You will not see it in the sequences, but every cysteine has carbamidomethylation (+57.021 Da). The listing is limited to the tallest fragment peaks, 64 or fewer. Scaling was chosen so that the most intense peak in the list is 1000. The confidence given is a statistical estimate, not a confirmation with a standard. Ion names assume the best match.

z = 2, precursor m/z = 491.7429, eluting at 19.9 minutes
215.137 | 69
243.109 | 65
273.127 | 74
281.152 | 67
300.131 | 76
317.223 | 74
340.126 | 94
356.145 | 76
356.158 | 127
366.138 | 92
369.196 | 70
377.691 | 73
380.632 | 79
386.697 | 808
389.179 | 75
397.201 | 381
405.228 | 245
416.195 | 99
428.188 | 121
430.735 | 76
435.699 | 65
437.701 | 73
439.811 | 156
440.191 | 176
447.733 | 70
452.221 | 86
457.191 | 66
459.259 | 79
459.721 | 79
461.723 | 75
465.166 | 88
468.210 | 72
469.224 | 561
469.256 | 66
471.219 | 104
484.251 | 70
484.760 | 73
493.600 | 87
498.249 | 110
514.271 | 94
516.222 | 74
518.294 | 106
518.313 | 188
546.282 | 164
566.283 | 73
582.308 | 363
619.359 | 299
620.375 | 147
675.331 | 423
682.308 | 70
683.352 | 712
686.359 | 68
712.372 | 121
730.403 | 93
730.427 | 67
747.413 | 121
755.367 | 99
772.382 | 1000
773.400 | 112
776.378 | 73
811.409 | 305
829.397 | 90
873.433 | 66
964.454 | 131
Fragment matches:
mz,ion
469.224,y3
582.308,y4
683.352,y5
811.409,y6
300.131,b3
514.271,b5
405.228,y3-64
518.313,y4-64
619.359,y5-64
747.413,y6-64
397.201,y6-18^2
What it could be:
- GNQTLFM[+15.9949]R	99%
Modifications: oxidation on M7 | Chemical formula: C41H67N13O13S | Intensity explained: 33% | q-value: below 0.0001 | Source protein: Glucose-6-phosphate 1-dehydrogenase (zwf, Q578Q7) | Species: Brucella abortus | Neutral mass: 981.471 Da | Stretches of unproven order: G1-N2, F6-R8

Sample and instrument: Taxon: Brucella abortus. Experimental condition: material: cell lysate; extract: Strep-tag affinity pull-down of MpcA (MagStrep XT beads). Protein cleavage by trypsin. Spectrometer: timsTOF Pro.